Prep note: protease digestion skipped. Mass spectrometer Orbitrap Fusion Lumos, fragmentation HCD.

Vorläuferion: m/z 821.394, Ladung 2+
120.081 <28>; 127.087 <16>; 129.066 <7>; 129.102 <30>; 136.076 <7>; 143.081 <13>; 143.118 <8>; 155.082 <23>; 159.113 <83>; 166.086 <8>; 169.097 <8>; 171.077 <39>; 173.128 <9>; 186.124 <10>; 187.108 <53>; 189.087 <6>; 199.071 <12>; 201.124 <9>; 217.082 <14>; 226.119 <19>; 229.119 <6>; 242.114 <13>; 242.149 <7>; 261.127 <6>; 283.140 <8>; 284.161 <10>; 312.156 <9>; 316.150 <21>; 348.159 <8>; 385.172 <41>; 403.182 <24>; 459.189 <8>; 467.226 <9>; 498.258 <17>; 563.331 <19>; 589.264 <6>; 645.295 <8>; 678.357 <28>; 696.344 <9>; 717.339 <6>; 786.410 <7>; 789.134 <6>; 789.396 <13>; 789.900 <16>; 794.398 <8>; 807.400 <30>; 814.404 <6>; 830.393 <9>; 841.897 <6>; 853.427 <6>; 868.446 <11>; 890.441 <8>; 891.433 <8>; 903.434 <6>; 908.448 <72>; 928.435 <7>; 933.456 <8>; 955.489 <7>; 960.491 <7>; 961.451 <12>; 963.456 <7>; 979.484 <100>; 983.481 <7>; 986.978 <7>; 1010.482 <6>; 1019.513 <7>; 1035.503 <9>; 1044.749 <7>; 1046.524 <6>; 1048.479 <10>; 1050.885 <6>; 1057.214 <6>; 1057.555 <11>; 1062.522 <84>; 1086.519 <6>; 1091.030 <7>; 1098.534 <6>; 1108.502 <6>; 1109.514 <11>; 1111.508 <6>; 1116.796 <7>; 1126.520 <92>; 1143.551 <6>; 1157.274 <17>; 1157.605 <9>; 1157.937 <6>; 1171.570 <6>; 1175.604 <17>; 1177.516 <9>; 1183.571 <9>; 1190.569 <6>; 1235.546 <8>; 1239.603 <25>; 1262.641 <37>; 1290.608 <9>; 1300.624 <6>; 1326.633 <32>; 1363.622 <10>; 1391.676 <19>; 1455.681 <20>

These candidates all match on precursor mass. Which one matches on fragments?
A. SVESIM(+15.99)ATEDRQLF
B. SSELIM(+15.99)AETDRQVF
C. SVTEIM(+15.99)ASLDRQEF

Choice A (SVESIM(+15.99)ATEDRQLF).

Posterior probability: 99%
Peak assignments:
| m/z | ion |
|---|---|
| 979.48 | y8 |
| 1126.52 | y9 |
| 1062.52 | y9-CH4SO |
| 159.11 | a2 |
| 908.45 | y7 |
| 187.11 | b2 |
| 385.17 | b4-H2O |
| 1262.64 | y11-CH4SO |
| 1326.63 | y11 |
| 807.40 | y6 |
| 678.36 | y5 |
| 120.08 | immonium F |
| 1239.60 | y10 |
| 403.18 | b4 |
| 316.15 | b3 |
| 1455.68 | y12 |
| 563.33 | y4 |
| 1391.68 | y12-CH4SO |
| 1175.60 | y10-CH4SO |
| 498.26 | b5-H2O |
| 217.08 | internal ES |
| 789.40 | y6-H2O |
| 199.07 | internal ES-H2O |
| 1363.62 | b12 |
| 173.13 | internal SI-CO |
| 201.12 | internal SI |
| 169.10 | b2-H2O |
| 890.44 | y7-H2O |
| 166.09 | y1 |
| 1235.55 | b11 |
| 348.16 | internal SIM(+15.99) |
| 645.30 | b6-H2O |
| 242.15 | internal QL |
| 261.13 | internal IM(+15.99) |
| 1108.50 | y9-H2O |
| 189.09 | internal ES-CO |
| 229.12 | internal VE |